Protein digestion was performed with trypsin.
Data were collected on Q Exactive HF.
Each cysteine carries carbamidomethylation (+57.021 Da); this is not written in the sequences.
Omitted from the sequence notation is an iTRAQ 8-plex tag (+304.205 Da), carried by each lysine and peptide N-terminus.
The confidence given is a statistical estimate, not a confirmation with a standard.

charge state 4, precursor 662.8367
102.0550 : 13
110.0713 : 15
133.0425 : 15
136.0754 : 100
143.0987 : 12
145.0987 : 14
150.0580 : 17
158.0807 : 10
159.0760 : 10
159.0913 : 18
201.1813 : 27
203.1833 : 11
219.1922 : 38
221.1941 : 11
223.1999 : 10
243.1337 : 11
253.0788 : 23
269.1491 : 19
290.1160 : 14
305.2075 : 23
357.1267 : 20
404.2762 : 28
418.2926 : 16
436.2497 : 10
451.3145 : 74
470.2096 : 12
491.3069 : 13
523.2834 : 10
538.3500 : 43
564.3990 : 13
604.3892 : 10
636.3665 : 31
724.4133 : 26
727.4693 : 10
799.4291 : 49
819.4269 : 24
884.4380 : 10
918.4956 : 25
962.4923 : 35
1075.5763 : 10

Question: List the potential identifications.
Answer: MSLYYIANVEEFCGESK, probability 0.99

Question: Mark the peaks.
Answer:
m/z 451.31: y1
m/z 538.35: y2
m/z 724.41: y4
m/z 884.44: y5
m/z 436.25: b1
m/z 523.28: b2
m/z 636.37: b3
m/z 799.43: b4
m/z 962.49: b5
m/z 1075.58: b6
m/z 102.06: immonium E
m/z 133.04: immonium C(cam)
m/z 136.08: immonium Y

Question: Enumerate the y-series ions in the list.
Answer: y1, y2, y4 and y5.